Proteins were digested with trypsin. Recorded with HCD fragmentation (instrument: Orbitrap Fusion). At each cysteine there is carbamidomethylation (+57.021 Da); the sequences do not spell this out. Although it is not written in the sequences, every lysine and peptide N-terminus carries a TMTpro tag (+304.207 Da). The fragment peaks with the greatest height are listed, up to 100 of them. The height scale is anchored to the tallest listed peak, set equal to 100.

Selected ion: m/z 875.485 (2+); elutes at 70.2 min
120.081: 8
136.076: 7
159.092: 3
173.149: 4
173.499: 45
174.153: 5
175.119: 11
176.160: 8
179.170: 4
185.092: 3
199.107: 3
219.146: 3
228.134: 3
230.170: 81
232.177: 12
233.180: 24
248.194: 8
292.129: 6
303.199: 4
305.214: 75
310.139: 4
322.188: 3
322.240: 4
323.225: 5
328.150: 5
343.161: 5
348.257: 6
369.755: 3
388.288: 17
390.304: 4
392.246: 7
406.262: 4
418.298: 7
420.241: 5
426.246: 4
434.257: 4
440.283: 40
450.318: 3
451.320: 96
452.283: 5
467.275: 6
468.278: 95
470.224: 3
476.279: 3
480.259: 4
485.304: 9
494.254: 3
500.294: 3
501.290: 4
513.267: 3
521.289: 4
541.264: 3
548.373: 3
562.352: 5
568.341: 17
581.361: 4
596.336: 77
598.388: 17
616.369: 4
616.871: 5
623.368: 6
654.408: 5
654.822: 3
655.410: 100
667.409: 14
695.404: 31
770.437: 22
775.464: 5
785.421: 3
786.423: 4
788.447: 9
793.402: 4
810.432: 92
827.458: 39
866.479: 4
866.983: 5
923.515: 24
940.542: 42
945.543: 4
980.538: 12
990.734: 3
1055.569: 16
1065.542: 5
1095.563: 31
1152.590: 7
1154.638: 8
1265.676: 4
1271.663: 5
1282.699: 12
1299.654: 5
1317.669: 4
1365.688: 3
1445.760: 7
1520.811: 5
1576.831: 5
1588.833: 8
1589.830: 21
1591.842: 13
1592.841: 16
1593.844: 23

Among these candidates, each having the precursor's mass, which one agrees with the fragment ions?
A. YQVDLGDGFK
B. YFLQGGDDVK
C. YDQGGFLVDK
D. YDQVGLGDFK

It is A, YQVDLGDGFK.

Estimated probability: 99%
Ion assignments: 451.320 -> y1 +K | 598.388 -> y2 +F | 655.410 -> y3 +G | 770.437 -> y4 +D | 827.458 -> y5 +G | 940.542 -> y6 +L | 1055.569 -> y7 +D | 1154.638 -> y8 +V | 1282.699 -> y9 +Q | 468.278 -> b1 +Y | 596.336 -> b2 +Q | 695.404 -> b3 +V | 810.432 -> b4 +D | 923.515 -> b5 +L | 980.538 -> b6 +G | 1095.563 -> b7 +D | 1152.590 -> b8 +G | 1299.654 -> b9 +F | 581.361 -> y2-NH3 | 1265.676 -> y9-NH3 | 793.402 -> b4-NH3 | 440.283 -> a1 | 568.341 -> a2 | 667.409 -> a3 | 1271.663 -> a9 | 866.479 -> prec-H2O++ | 228.134 -> internal-QV | 343.161 -> internal-QVD | 120.081 -> immonium F | 136.076 -> immonium Y | 305.214 -> tag ion | 866.983 -> prec-H2O++ M+1